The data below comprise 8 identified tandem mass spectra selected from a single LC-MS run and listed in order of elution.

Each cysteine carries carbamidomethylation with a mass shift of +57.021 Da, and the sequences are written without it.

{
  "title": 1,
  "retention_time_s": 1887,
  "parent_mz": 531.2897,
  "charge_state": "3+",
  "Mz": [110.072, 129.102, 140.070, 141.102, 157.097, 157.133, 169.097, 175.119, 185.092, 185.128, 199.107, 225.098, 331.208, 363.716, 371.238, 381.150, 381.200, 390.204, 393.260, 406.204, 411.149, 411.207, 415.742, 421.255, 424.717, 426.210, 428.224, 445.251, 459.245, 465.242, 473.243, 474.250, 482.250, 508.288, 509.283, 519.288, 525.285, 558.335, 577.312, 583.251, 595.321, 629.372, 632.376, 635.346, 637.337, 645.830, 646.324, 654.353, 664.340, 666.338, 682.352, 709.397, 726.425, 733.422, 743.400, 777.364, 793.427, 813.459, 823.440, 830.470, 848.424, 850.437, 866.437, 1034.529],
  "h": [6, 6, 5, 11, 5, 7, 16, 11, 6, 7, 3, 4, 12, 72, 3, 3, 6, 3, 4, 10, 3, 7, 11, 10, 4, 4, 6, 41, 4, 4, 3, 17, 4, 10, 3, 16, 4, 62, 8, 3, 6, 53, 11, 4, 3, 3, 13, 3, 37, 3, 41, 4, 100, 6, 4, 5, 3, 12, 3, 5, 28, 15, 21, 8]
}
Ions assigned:
175.119	y1 +R
331.208	y3 +GV
445.251	y4 +N
558.335	y5 +L
629.372	y6 +A
726.425	y7 +P
363.716	y7++
813.459	y8 +S
185.128	b2 +AL
421.255	b4 +VH
508.288	b5 +S
595.321	b6 +S
682.352	b7 +S
390.204	b8++ +P
866.437	b9 +S
482.250	b10++ +P
1034.529	b11 +A
428.224	y4-NH3
709.397	y7-NH3
645.830	y13-H2O++
646.324	y13-NH3++
577.312	b6-H2O
664.340	b7-H2O
381.200	b8-H2O++
848.424	b9-H2O
424.717	b9-H2O++
473.243	b10-H2O++
157.133	a2
393.260	a4
654.353	a7
525.285	prec-H2O+++
129.102	int(GV-CO)
141.102	int(PA-CO)
157.097	int(GV)
169.097	int(PA)
185.092	int(SP)
225.098	int(HS)
110.072	imm. H
Likeliest peptide: ALVHSSSPSPALNGVR (near certain, 99%)
Molecular formula: C68H114N22O22
Theoretical neutral mass: 1590.8478 Da
Matched intensity: 80%

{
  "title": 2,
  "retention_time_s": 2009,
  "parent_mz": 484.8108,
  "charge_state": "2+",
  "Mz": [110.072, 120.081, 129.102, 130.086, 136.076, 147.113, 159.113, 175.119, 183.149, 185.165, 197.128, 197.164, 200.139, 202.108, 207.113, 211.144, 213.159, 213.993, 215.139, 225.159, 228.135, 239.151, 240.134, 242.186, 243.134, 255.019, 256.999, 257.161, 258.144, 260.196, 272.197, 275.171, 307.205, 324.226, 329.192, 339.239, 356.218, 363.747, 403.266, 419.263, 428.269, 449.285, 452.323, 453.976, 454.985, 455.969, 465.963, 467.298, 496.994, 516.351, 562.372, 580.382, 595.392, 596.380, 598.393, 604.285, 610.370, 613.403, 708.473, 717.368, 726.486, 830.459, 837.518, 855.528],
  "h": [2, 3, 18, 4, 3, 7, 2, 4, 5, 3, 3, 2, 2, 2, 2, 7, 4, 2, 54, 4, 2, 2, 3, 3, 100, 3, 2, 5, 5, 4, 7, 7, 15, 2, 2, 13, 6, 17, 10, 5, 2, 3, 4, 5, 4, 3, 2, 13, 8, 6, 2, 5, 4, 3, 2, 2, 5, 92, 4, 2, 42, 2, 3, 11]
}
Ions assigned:
147.113	y1 +K
275.171	y2 +Q
403.266	y3 +K
516.351	y4 +L
613.403	y5 +P
307.205	y5++
726.486	y6 +L
363.747	y6++
855.528	y7 +E
428.269	y7++
243.134	b2 +LE
356.218	b3 +L
129.102	y1-H2O
130.086	y1-NH3
257.161	y2-H2O
258.144	y2-NH3
596.380	y5-NH3
837.518	y7-H2O
419.263	y7-H2O++
215.139	a2
183.149	int(LP-CO)
211.144	int(LP)
242.186	int(LK)
324.226	int(LPL)
339.239	int(PLK)
452.323	int(LPLK)
467.298	int(PLKQ)
Likeliest peptide: LELPLKQK (near certain, 99%)
Molecular formula: C45H81N11O12
Theoretical neutral mass: 967.6066 Da
Matched intensity: 80%

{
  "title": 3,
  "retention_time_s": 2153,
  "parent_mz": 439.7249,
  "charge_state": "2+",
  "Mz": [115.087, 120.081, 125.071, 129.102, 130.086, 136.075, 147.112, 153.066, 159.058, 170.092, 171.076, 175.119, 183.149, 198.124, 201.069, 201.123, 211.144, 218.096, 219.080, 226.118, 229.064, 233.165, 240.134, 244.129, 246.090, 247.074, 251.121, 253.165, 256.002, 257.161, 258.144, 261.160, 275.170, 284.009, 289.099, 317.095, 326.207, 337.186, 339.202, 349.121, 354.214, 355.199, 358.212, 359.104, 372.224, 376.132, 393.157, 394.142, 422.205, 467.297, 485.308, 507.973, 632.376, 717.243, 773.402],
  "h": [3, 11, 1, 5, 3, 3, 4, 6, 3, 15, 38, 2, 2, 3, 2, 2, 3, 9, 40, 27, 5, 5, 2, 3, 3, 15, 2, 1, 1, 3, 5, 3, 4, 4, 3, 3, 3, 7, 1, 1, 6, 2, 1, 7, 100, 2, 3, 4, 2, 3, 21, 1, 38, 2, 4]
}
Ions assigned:
147.112	y1 +K
275.170	y2 +Q
372.224	y3 +P
485.308	y4 +L
632.376	y5 +F
247.074	b2 +N[+0.9840]M
394.142	b3 +F
129.102	y1-H2O
130.086	y1-NH3
257.161	y2-H2O
258.144	y2-NH3
354.214	y3-H2O
355.199	y3-NH3
467.297	y4-H2O
229.064	b2-H2O
376.132	b3-H2O
219.080	a2
183.149	int(LP-CO)
198.124	int(PQ-CO)
211.144	int(LP)
226.118	int(PQ)
233.165	int(FL-CO)
261.160	int(FL)
339.202	int(LPQ)
358.212	int(FLP)
120.081	imm. F
Likeliest peptide: N[+0.9840]MFLPQK (near certain, 99%)
Molecular formula: C40H63N9O11S
Theoretical neutral mass: 877.4368 Da
Matched intensity: 70%

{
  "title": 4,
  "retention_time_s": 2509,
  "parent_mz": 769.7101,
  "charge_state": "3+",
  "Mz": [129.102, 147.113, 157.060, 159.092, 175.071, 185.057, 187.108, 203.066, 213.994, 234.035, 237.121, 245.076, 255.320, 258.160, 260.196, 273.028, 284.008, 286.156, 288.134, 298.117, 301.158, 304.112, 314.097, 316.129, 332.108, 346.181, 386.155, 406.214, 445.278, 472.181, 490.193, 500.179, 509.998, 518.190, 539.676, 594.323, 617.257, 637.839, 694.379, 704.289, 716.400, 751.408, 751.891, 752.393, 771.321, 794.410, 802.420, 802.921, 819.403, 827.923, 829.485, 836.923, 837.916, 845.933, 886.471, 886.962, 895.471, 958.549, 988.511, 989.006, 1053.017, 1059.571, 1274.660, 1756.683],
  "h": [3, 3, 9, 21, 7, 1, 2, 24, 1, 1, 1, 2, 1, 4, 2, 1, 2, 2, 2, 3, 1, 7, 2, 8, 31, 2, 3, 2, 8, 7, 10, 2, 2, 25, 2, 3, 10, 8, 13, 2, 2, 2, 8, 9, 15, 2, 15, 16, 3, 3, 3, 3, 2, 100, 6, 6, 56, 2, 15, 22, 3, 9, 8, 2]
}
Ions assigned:
147.113	y1 +K
260.196	y2 +L
445.278	y4 +GQ
716.400	y6 +RD
829.485	y7 +L
958.549	y8 +E
1059.571	y9 +T
594.323	y10++ +Q
1274.660	y11 +S
637.839	y11++
694.379	y12++ +L
751.891	y13++ +D
802.420	y14++ +T
845.933	y15++ +S
895.471	y16++ +V
988.511	y17++ +W
1053.017	y18++ +E
203.066	b2 +SD
332.108	b3 +E
518.190	b4 +W
617.257	b5 +V
704.289	b6 +S
129.102	y1-H2O
836.923	y15-H2O++
886.471	y16-H2O++
886.962	y16-NH3++
185.057	b2-H2O
314.097	b3-H2O
500.179	b4-H2O
175.071	a2
304.112	a3
490.193	a4
187.108	int(VS)
245.076	int(DE)
258.160	int(WV-CO)
286.156	int(WV)
288.134	int(EW-CO)
298.117	int(EW-H2O)
316.129	int(EW)
159.092	imm. W
752.393	y13++ iso1
802.921	y14++ iso1
989.006	y17++ iso1
Likeliest peptide: SDEWVSTDLSQTELRDGQLK (near certain, 99%)
Molecular formula: C97H155N27O38
Theoretical neutral mass: 2306.1026 Da
Matched intensity: 88%

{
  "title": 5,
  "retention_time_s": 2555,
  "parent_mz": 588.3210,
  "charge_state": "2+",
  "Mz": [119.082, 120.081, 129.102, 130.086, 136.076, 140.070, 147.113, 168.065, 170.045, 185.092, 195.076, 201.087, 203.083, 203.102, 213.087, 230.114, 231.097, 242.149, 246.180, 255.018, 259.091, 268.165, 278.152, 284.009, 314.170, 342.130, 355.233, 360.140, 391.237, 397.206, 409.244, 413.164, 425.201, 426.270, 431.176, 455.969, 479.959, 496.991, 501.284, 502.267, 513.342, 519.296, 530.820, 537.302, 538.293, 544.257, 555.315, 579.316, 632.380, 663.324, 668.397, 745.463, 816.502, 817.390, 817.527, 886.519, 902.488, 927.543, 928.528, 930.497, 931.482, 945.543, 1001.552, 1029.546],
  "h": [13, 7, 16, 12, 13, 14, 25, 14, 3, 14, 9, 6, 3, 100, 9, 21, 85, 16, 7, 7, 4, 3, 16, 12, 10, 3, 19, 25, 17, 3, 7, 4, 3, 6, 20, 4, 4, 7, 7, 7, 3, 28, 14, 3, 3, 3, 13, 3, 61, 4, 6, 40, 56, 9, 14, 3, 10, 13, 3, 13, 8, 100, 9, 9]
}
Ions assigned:
147.113	y1 +K
278.152	y2 +M
391.237	y3 +I
519.296	y4 +Q
632.380	y5 +I
745.463	y6 +I
816.502	y7 +A
945.543	y8 +E
231.097	b2 +TQ[+0.9840]
360.140	b3 +E
431.176	b4 +A
544.257	b5 +I
129.102	y1-H2O
130.086	y1-NH3
501.284	y4-H2O
502.267	y4-NH3
213.087	b2-H2O
342.130	b3-H2O
413.164	b4-H2O
203.102	a2
579.316	prec-H2O++
201.087	int(EA)
242.149	int(IQ)
259.091	int(Q[+0.9840]E)
314.170	int(EAI)
355.233	int(IIQ)
426.270	int(AIIQ)
Likeliest peptide: TQ[+0.9840]EAIIQIMK (near certain, 99%)
Molecular formula: C51H90N12O17S
Theoretical neutral mass: 1174.6268 Da
Matched intensity: 69%

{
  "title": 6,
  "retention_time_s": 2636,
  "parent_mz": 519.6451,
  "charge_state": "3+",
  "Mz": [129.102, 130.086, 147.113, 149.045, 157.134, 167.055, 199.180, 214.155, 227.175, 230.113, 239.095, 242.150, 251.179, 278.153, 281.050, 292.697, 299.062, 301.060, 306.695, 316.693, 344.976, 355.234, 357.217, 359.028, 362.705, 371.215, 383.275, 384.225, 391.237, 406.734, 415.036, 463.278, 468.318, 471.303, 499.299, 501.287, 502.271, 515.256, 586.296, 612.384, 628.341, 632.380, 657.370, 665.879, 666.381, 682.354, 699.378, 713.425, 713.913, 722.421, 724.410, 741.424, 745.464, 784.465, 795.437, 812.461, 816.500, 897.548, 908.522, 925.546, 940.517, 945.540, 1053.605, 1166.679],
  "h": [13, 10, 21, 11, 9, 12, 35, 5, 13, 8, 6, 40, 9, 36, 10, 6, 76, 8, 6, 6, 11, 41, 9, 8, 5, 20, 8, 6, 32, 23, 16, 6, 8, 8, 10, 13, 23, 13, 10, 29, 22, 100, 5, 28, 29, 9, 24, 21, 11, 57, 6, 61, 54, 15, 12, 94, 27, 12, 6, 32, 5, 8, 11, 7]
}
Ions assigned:
147.113	y1 +K
278.153	y2 +M
391.237	y3 +I
632.380	y5 +IQ
316.693	y5++
745.464	y6 +I
816.500	y7 +A
945.540	y8 +E
665.879	y11++ +RTQ
722.421	y12++ +L
227.175	b2 +IL
383.275	b3 +R
612.384	b5 +TQ
306.695	b5++
741.424	b6 +E
371.215	b6++
812.461	b7 +A
406.734	b7++
925.546	b8 +I
463.278	b8++
1166.679	b10 +IQ
129.102	y1-H2O
130.086	y1-NH3
501.287	y4-H2O
502.271	y4-NH3
657.370	y11-NH3++
713.913	y12-NH3++
362.705	b6-NH3++
795.437	b7-NH3
908.522	b8-NH3
199.180	a2
713.425	a6
784.465	a7
897.548	a8
214.155	int(IQ-CO)
230.113	int(TQ)
242.150	int(IQ)
355.234	int(IIQ)
468.318	int(IIQI)
499.299	int(LRTQ)
515.256	int(RTQE)
666.381	y11++ iso1
Likeliest peptide: ILRTQEAIIQIMK (near certain, 99%)
Molecular formula: C69H125N19O19S
Theoretical neutral mass: 1555.9120 Da
Matched intensity: 77%

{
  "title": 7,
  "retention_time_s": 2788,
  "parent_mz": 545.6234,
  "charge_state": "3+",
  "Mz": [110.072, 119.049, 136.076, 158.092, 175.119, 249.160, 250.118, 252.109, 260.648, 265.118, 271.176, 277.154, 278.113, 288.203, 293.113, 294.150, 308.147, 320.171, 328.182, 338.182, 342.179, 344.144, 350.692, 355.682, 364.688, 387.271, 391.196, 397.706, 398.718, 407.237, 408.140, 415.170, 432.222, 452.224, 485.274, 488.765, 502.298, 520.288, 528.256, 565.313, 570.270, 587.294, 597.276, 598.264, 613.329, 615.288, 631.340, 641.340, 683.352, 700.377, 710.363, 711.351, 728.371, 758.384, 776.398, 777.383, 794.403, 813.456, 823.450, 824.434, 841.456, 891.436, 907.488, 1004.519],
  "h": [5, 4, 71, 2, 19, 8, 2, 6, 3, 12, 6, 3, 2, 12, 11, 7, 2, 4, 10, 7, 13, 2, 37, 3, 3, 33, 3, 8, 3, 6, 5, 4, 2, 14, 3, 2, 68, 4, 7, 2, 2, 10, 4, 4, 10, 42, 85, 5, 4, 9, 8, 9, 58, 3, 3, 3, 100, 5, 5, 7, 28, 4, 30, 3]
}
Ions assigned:
175.119	y1 +R
288.203	y2 +L
387.271	y3 +V
502.298	y4 +D
631.340	y5 +E
794.403	y6 +Y
397.706	y6++
907.488	y7 +L
338.182	b3 +SLH
452.224	b4 +N
615.288	b5 +Y
308.147	b5++
728.371	b6 +L
364.688	b6++
841.456	b7 +L
1004.519	b8 +Y
158.092	y1-NH3
271.176	y2-NH3
485.274	y4-NH3
613.329	y5-H2O
776.398	y6-H2O
777.383	y6-NH3
320.171	b3-H2O
597.276	b5-H2O
598.264	b5-NH3
710.363	b6-H2O
711.351	b6-NH3
355.682	b6-H2O++
823.450	b7-H2O
824.434	b7-NH3
587.294	a5
700.377	a6
813.456	a7
249.160	int(YL-CO)
250.118	int(NY-CO)
252.109	int(HN)
265.118	int(YE-CO)
277.154	int(YL)
278.113	int(NY)
293.113	int(YE)
344.144	int(EDV)
391.196	int(NYL)
408.140	int(YED)
415.170	int(HNY)
528.256	int(LHNY)
110.072	imm. H
136.076	imm. Y
Likeliest peptide: SLHNYLLYEDVLR (near certain, 99%)
Molecular formula: C75H115N19O22
Theoretical neutral mass: 1633.8464 Da
Matched intensity: 87%

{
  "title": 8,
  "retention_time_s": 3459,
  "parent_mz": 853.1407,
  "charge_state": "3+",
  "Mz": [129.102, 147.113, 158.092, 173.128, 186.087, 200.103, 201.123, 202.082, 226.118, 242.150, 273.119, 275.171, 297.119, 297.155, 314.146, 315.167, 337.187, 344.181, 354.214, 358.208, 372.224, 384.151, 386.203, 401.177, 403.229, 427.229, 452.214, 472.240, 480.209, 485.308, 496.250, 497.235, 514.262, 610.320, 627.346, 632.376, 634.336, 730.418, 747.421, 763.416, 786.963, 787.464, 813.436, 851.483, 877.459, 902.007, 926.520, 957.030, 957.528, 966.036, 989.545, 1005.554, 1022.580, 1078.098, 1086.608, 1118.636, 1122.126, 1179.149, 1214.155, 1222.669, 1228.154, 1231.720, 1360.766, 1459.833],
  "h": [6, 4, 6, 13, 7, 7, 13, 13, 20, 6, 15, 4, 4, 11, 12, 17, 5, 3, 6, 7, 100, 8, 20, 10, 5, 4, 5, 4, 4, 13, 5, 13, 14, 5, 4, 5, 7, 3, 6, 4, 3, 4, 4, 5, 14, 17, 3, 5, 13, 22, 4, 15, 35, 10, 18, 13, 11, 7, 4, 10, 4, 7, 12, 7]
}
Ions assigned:
147.113	y1 +K
275.171	y2 +Q
372.224	y3 +P
485.308	y4 +L
632.376	y5 +F
763.416	y6 +M
877.459	y7 +N
1005.554	y8 +K
1118.636	y9 +L
1231.720	y10 +I
1360.766	y11 +E
1459.833	y12 +V
730.418	y12++
786.963	y13++ +L
851.483	y14++ +E
902.007	y15++ +T
966.036	y16++ +Q
1022.580	y17++ +L
1086.608	y18++ +Q
1122.126	y19++ +A
1179.149	y20++ +N
1222.669	y21++ +S
201.123	b2 +IS
315.167	b3 +N
386.203	b4 +A
514.262	b5 +Q
627.346	b6 +L
129.102	y1-H2O
354.214	y3-H2O
957.030	y16-H2O++
957.528	y16-NH3++
1078.098	y18-NH3++
1214.155	y21-NH3++
297.155	b3-H2O
496.250	b5-H2O
497.235	b5-NH3
610.320	b6-NH3
173.128	a2
358.208	a4
158.092	int(NA-CO)
186.087	int(NA)
200.103	int(AQ)
202.082	int(SN)
226.118	int(PQ)
242.150	int(QL)
273.119	int(SNA)
314.146	int(NAQ)
344.181	int(TEL)
401.177	int(SNAQ)
427.229	int(NAQL)
472.240	int(LQTE)
787.464	y13++ iso1
Likeliest peptide: ISNAQLQTELVEILKNMFLPQK (near certain, 99%)
Molecular formula: C115H193N29O34S
Theoretical neutral mass: 2556.3985 Da
Matched intensity: 91%

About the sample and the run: Sampled organism(s): Homo sapiens. Proteolysis: trypsin. Ion dissociation was performed by HCD.